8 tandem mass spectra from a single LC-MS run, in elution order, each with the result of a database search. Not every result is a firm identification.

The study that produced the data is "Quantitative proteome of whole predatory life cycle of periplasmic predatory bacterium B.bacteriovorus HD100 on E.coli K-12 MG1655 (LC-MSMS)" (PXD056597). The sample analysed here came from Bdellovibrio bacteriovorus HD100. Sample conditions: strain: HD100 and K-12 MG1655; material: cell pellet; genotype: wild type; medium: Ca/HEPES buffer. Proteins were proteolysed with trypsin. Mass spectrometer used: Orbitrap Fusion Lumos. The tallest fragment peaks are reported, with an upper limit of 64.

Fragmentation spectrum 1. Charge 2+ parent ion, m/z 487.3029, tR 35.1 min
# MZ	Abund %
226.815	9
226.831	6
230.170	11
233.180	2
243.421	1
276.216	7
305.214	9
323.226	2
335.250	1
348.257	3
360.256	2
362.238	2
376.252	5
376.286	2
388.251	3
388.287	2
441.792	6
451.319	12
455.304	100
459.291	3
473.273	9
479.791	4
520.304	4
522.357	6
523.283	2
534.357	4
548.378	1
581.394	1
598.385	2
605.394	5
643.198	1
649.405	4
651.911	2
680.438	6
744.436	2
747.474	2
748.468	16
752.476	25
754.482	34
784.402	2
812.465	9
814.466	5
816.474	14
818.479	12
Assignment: no confident match
Measured neutral mass: 972.591 Da

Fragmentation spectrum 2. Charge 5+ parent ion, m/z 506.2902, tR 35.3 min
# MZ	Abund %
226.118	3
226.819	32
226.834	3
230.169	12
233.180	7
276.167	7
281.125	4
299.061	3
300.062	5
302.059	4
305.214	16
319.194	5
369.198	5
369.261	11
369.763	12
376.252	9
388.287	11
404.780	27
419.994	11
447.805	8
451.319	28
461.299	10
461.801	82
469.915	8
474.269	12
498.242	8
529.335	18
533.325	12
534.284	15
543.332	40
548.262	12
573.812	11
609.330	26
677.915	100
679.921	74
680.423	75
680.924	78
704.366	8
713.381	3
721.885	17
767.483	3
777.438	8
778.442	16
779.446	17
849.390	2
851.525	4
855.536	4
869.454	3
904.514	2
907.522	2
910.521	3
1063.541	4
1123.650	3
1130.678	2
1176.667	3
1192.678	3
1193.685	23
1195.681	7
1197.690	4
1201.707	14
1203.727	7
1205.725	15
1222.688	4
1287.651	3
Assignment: (tmtpro)-AK(tmtpro)NYPQATK(tmtpro)DEHGR, probability 0.90
Calculated mass: 2526.4125 Da; From protein: Inosine-5'-monophosphate dehydrogenase (guaB, Q6MLD1); Measured neutral mass: 2526.415 Da
Labelled peaks: 305.214 -> intact tag, 369.198 -> y3, 376.252 -> b1, 404.780 -> b2 2+, 461.801 -> b3 2+, 498.242 -> y4, 543.332 -> b4 2+, 573.812 -> y7 2+, 609.330 -> y8 2+, 721.885 -> y10 2+

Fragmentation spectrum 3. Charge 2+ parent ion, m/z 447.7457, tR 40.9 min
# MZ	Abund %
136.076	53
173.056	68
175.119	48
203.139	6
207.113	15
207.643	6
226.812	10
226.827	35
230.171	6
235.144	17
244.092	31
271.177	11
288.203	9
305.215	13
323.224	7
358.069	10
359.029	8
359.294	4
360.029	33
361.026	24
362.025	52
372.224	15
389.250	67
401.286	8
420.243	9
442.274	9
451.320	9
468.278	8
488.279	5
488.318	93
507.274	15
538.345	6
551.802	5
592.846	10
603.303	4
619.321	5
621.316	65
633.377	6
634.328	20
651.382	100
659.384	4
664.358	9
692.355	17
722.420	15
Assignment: unassigned
Measured neutral mass: 893.477 Da

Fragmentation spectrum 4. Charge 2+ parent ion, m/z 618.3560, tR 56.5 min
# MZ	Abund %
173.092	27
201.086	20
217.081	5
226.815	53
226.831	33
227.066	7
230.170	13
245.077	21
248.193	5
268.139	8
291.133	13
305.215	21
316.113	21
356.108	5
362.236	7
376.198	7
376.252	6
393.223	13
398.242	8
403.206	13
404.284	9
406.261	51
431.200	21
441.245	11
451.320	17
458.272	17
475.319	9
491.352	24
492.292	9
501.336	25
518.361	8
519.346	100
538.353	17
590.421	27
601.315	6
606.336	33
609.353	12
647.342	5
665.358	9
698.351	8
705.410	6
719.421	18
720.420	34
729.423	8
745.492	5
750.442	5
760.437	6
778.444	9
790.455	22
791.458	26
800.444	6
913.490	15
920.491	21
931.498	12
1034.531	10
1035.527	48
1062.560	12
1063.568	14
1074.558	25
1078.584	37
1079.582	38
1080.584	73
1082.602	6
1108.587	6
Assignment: unidentified
Measured neutral mass: 1234.697 Da

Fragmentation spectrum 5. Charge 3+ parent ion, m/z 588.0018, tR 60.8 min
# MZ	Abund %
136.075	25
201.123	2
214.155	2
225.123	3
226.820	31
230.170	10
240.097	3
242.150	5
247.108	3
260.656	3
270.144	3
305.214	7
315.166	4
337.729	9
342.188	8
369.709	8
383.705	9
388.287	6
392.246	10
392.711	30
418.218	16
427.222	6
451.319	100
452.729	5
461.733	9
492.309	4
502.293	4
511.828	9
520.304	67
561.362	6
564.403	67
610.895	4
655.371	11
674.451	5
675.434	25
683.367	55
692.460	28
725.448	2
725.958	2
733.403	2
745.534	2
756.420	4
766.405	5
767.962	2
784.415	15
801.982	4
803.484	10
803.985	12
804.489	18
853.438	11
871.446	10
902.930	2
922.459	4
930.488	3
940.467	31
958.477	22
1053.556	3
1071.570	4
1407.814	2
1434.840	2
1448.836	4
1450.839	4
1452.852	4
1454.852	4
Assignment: no peptide assigned
Measured neutral mass: 1760.984 Da

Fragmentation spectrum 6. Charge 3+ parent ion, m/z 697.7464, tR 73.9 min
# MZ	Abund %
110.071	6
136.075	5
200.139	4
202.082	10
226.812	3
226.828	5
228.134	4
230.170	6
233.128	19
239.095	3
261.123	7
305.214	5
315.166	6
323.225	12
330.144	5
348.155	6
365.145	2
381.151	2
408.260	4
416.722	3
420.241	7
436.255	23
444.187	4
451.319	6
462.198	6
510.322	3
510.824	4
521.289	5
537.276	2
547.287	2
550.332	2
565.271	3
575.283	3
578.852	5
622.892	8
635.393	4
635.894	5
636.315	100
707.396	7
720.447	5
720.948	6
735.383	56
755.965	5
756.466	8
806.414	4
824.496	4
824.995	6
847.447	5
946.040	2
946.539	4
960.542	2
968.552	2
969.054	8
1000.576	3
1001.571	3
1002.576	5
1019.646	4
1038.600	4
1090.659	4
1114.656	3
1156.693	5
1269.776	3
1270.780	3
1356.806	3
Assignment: unknown
Measured neutral mass: 2090.217 Da

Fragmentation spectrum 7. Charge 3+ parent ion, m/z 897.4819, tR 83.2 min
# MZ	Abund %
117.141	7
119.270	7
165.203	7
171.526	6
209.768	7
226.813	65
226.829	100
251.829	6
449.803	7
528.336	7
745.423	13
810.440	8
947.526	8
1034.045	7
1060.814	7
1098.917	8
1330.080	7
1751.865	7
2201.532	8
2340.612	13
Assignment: none found
Measured neutral mass: 2689.424 Da

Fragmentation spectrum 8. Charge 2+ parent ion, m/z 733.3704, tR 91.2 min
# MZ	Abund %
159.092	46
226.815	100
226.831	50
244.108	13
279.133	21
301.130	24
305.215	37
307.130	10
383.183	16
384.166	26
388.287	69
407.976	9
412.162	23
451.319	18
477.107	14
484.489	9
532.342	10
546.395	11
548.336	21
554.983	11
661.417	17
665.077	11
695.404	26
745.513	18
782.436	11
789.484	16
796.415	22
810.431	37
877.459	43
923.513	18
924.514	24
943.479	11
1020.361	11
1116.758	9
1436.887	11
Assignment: not identified
Measured neutral mass: 1464.726 Da